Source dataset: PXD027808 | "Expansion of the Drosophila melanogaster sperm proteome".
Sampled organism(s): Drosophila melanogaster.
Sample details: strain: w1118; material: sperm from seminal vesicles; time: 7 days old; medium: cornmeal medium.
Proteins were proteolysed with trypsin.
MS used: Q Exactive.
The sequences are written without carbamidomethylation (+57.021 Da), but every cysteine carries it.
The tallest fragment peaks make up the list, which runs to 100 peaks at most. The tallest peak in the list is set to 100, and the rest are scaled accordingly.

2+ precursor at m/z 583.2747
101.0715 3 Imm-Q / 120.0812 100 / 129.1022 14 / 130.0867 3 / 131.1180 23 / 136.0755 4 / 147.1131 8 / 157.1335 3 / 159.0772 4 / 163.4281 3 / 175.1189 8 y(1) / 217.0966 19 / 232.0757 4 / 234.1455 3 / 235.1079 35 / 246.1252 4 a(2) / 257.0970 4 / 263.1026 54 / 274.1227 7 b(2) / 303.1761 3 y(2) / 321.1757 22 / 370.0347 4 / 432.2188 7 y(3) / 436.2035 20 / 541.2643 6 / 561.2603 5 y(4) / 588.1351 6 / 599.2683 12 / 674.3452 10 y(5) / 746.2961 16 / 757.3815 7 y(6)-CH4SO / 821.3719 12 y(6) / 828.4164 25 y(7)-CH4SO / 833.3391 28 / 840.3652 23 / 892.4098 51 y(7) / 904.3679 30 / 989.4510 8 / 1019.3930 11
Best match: ICAM(+15.99)LEEQR
Match probability: 0.90
Lower-ranked matches: none close
Mods: oxidation on M4 | Formula: C46H80N14O17S2 | Theoretical neutral mass: 1164.5267 Da | Precursor error: +7.0 ppm | Share of listed intensity explained: 23% | Bonds covered: 7 of 8 | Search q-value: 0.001 | Species: Drosophila melanogaster | Measured neutral mass: 1164.535 Da